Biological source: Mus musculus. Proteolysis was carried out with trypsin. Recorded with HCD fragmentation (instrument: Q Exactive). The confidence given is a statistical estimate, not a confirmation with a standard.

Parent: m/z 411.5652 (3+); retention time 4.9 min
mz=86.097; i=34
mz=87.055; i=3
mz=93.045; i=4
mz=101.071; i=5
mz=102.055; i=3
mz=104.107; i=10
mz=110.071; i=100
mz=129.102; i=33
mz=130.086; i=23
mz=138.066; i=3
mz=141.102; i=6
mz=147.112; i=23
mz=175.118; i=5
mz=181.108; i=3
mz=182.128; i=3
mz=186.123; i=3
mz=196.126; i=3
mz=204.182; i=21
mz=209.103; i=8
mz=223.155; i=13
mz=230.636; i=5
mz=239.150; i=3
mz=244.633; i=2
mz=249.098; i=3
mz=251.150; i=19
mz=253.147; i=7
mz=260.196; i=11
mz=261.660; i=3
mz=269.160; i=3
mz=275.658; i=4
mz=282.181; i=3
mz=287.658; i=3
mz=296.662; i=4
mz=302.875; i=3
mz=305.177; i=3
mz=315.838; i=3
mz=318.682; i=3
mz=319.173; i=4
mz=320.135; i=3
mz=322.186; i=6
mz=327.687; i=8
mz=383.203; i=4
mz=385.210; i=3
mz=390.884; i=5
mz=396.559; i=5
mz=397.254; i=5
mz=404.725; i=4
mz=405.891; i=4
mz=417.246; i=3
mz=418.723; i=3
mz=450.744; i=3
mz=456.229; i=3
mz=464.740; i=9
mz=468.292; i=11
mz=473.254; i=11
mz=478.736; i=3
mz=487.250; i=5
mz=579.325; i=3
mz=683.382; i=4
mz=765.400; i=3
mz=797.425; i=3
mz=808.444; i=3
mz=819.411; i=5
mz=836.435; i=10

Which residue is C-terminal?
Residue: lysine (K).

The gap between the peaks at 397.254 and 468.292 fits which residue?
The gap comes to 71.038. The residue that fits is alanine (A), residue mass 71.037.

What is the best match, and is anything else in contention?
HLK(cam)NSQAHLK (probable, 90%)

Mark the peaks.
86.097 imm. L/I, 87.055 imm. N, 101.071 imm. Q, 110.071 imm. H, 129.102 y1-H2O, 130.086 y1-NH3, 147.112 y1, 181.108 int. AH-CO, 209.103 int. AH, 223.155 a2, 251.150 b2, 260.196 y2, 275.658 b4++, 319.173 b5++, 322.186 int. AHL, 383.203 b6++, 397.254 y3, 405.891 precursor-NH3+++, 418.723 b7++, 468.292 y4, 478.736 b8-NH3++, 487.250 b8++, 579.325 y5-NH3, 683.382 y6, 765.400 b6, 797.425 y7, 808.444 a7, 819.411 b7-NH3, 836.435 b7